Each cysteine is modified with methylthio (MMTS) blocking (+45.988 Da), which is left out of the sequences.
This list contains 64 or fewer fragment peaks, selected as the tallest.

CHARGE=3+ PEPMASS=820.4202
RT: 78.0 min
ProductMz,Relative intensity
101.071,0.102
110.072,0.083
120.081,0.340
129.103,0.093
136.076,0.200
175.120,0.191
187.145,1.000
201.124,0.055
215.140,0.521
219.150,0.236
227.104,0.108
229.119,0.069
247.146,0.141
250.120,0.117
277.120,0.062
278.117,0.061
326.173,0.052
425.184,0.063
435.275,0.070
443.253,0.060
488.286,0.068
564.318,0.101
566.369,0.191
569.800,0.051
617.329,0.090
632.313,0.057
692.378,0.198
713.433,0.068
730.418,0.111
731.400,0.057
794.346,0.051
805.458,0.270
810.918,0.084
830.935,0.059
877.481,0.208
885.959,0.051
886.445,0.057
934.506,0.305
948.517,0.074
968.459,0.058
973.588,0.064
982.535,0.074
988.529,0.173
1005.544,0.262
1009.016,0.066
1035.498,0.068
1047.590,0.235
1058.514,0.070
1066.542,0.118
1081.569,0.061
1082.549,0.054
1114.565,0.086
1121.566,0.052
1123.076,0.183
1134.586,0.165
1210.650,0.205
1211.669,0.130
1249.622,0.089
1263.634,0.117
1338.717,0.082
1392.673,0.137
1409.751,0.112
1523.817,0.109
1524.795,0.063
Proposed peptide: TLLDIDQHNAQYLELQEFIR
Chance of being right: 99%
Next best: n/a
Modified residues: none | Molecular formula: C110H171N29O35 | Error: -4.3 ppm | Share of listed intensity explained: 58% | Backbone bonds with an ion: 14 of 19 | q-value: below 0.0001 | Order taken from the database: T1-L2, I5-Q7, H8-N9, F18-I19
Assigned peaks:
| m/z | ion |
|---|---|
| 187.15 | a2 |
| 215.14 | b2 |
| 120.08 | F immonium |
| 934.51 | y7 |
| 805.46 | y6 |
| 1047.59 | y8 |
| 1210.65 | y9 |
| 136.08 | Y immonium |
| 692.38 | y5 |
| 175.12 | y1 |
| 1123.08 | y18 2+ |
| 1066.54 | y17 2+ |
| 1409.75 | y11 |
| 101.07 | Q immonium |
| 564.32 | y4 |
| 1249.62 | b11 |
| 1114.57 | y18-NH3 2+ |
| 110.07 | H immonium |
| 1338.72 | y10 |
| 435.28 | y3 |
| 229.12 | internal LD |
| 1009.02 | y16 2+ |
| 277.12 | internal EF |
| 443.25 | b4 |
| 830.94 | y13 2+ |
| 886.45 | y14-NH3 2+ |
| 201.12 | internal LD-CO |
| 1121.57 | b10 |
| 885.96 | y14-H2O 2+ |

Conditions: The sample was obtained from Saccharomyces cerevisiae. The sample: material: mitochondria; method: Orbitrap Exploris 480, DDA positive mode. Protein digestion was performed with trypsin.